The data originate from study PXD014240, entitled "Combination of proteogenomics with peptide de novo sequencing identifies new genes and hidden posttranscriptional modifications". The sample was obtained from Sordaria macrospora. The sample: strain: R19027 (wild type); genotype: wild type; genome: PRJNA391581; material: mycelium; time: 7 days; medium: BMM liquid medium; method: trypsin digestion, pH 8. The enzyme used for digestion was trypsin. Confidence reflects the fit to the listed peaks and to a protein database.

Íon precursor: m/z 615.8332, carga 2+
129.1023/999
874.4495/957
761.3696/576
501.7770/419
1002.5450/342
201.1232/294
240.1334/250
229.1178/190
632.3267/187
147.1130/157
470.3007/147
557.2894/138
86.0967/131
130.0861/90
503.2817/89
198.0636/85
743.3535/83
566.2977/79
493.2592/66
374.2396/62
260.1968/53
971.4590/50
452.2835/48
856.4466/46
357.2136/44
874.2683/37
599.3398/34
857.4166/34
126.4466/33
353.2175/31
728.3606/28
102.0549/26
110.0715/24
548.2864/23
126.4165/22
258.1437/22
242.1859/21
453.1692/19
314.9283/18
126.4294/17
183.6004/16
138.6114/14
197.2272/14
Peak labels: 129.10 (y1-18) | 874.45 (y7) | 761.37 (y6) | 501.78 (y8^2+) | 1002.55 (y8) | 201.12 (a2) | 240.13 (int EK-18) | 229.12 (b2) | 632.33 (y5) | 147.11 (y1) | 470.30 (b4) | 557.29 (y9-18^2+) | 86.10 (Imm-L/I) | 130.09 (y1-17) | 503.28 (y4) | 743.35 (y6-18) | 566.30 (y9^2+) | 493.26 (y8-17^2+) | 374.24 (y3) | 260.20 (y2) | 971.46 (b8) | 452.28 (b4-18) | 856.45 (y7-18) | 357.21 (b3) | 599.34 (b5) | 857.42 (b7) | 102.05 (Imm-E) | 258.14 (int EK) | 242.19 (y2-18)
Plausible peptides: {"VEKLEEENLK": "99%"}
Calculated mass: 1229.6503 Da